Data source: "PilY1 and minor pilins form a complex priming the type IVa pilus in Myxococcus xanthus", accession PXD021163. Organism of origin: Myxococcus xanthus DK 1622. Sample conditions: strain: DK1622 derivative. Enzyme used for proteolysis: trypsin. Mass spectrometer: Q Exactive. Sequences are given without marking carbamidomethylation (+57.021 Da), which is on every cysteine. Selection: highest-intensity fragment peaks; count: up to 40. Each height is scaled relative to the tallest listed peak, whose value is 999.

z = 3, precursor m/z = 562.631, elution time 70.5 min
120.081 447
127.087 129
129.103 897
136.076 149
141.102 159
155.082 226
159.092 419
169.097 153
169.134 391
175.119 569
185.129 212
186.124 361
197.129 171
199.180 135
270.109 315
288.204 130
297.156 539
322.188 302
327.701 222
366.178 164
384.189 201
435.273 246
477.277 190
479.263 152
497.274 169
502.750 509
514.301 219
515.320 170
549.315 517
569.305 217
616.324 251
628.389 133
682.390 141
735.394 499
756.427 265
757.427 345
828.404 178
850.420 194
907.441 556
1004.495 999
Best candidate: GKPAQSLPGDWNIFR
Estimated probability: 99%
Modified residues: none | Elemental formula: C77H116N22O21 | Theoretical neutral mass: 1684.8685 Da | Backbone bonds with an ion: 10 of 14 | Protein match: Tryptophan halogenase (MXAN_1285, Q1DCT1) | Species: Myxococcus xanthus | Precursor neutral mass: 1684.871 Da
Annotated peaks: 1004.50 -> y(8); 175.12 -> y(1); 907.44 -> y(7); 297.16 -> internal PAQ; 549.32 -> y(4); 502.75 -> y(8)++; 735.39 -> y(5); 120.08 -> immonium F; 159.09 -> immonium W; 186.12 -> b(2); 270.11 -> internal PGD; 322.19 -> y(2); 435.27 -> y(3); 155.08 -> internal PG; 569.31 -> b(6); 384.19 -> internal PAQS; 850.42 -> y(6); 497.27 -> internal PAQSL; 169.10 -> b(2)-NH3; 682.39 -> b(7); 127.09 -> internal PG-CO